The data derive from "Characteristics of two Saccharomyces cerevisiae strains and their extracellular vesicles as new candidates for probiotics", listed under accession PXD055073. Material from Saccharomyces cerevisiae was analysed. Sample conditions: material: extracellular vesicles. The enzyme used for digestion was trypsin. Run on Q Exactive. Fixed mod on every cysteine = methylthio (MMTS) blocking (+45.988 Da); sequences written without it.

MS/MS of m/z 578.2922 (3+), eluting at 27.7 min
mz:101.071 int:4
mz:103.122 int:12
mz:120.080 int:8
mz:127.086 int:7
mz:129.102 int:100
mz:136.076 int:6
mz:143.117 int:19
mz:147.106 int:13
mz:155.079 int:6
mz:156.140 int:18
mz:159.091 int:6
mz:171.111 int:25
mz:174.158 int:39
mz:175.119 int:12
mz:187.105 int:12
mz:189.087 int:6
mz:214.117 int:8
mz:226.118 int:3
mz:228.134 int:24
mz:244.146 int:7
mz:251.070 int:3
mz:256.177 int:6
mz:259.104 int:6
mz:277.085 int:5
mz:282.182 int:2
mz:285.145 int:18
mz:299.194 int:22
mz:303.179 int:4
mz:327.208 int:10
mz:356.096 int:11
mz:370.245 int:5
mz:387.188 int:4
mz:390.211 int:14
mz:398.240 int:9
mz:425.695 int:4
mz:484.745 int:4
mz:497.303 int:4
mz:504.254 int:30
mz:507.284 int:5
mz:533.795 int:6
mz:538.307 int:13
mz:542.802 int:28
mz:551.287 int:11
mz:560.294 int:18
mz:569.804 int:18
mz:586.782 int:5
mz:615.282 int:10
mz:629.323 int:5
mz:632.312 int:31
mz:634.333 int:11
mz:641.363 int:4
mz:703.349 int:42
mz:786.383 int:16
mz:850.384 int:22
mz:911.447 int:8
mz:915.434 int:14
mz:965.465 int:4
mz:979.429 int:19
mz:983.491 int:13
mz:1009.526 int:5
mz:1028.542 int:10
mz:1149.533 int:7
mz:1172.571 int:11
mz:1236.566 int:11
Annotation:
y1 175.12
y2 303.18
y3 390.21
y4 504.25
y5 632.31
y6 703.35
y7 850.38
y7(2+) 425.70
y8 979.43
y10 1149.53
y11 1236.57
b2 171.11
b3 228.13
b4 327.21
b5 398.24
b6 497.30
b8 641.36
y5-17 615.28
y7-64 786.38
y8-64 915.43
y11-64 1172.57
a2 143.12
a5 370.25
internal GGV 214.12
internal SGLE 387.19
Imm-Q 101.07
Shortlist:
1) LGGVAVSGLEM[+15.9949]AQNSQR, 99%
Mass error: -1.5 ppm
Protein match: NADP-specific glutamate dehydrogenase 1 (GDH1, P07262)
Residues: 375-391
Protein's organism: Saccharomyces cerevisiae
Residues the ladder does not order: L1-G2